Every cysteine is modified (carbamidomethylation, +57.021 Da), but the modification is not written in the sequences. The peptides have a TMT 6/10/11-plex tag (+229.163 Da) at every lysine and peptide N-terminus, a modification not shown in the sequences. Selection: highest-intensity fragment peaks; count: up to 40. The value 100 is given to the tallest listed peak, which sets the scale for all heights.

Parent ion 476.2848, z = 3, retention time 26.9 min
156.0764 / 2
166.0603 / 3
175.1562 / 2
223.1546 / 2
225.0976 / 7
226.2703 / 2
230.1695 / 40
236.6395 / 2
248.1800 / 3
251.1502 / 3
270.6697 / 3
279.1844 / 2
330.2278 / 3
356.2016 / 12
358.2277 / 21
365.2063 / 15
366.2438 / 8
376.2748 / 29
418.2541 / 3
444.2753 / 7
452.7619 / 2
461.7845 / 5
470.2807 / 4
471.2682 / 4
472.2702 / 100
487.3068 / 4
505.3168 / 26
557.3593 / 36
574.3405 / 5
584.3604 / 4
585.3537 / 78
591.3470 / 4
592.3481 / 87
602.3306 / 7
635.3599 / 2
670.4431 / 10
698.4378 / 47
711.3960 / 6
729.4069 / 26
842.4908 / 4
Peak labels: 376.2748 = y1, 505.3168 = y2, 592.3481 = y3, 729.4069 = y4, 365.2063 = y4²⁺, 842.4908 = y5, 358.2277 = b1, 472.2702 = b2, 585.3537 = b3, 698.4378 = b4, 418.2541 = b5²⁺, 487.3068 = y2-H2O, 574.3405 = y3-H2O, 711.3960 = y4-H2O, 356.2016 = y4-H2O²⁺, 452.7619 = b6-H2O²⁺, 444.2753 = a2, 557.3593 = a3, 670.4431 = a4, 470.2807 = p-H2O³⁺, 223.1546 = internal LH-CO, 225.0976 = internal HS, 251.1502 = internal LH, 230.1695 = cleaved tag
Possible identities:
- QNLLHSEK	very high
Calculated mass: 1425.8346 Da | Precursor error: -1.4 ppm | Share of listed intensity explained: 91% | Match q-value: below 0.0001 | Protein match: Protein phosphatase 1 regulatory subunit 12A (PPP1R12A, O14974) | Position in protein: 287-294 | Observed mass: 1425.833 Da | Order taken from the database: none

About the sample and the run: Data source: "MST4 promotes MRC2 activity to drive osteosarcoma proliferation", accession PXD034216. Sample species: Homo sapiens. Experimental condition: strain: SaOS-2; material: osteosarcoma cells; tmt mix: MST4 overexpression and empty vector control, three replicates each. Digestion: trypsin. Instrument = Orbitrap Fusion; fragmentation = HCD.